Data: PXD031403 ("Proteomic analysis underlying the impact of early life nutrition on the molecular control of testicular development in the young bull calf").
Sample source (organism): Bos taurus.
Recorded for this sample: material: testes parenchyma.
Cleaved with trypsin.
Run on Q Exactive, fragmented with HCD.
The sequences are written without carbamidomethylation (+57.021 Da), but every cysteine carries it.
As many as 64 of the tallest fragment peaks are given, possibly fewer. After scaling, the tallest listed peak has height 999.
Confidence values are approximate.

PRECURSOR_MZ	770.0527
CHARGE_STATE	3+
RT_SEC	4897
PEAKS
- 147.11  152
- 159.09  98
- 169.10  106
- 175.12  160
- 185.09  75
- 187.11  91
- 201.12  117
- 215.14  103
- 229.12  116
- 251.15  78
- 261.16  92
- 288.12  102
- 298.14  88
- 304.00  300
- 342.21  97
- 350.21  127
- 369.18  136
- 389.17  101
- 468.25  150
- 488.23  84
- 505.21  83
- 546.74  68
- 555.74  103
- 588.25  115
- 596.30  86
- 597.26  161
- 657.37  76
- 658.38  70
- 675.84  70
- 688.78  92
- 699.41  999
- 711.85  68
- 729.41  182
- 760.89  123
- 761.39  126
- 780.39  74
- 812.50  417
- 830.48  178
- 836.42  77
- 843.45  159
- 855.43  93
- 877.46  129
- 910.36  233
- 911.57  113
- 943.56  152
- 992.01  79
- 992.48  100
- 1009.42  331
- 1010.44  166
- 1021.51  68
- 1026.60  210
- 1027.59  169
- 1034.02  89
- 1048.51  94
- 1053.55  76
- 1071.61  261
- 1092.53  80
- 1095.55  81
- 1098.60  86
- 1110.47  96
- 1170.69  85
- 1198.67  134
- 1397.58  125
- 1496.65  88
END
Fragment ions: y1 +R at 175.12 | y6 at 699.41 | y6²⁺ at 350.21 | y7 +I at 812.50 | y8 +V at 911.57 | y9 +D at 1026.60 | y11 +TA at 1198.67 | b2 +HL at 251.15 | b8 at 910.36 | b9 +V at 1009.42 | b9²⁺ at 505.21 | b10 +T at 1110.47 | b10²⁺ at 555.74 | b13 +TAD at 1397.58 | b14 +V at 1496.65 | b10-H2O²⁺ at 546.74 | b11-H2O²⁺ at 597.26 | TAD internal at 288.12 | TTAD internal at 389.17
Interpretation: HLDGEDENVTTADVIPSNLLR
Conf.: highly likely
Molecular formula: C97H158N28O37
Precursor mass error: +0.9 ppm
Explained intensity: 42%
Backbone bonds with an ion: 9 of 20
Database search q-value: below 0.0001
Precursor neutral mass: 2307.136 Da
Order taken from the database: H1-L2, D3-N8, T11-A12, P16-L20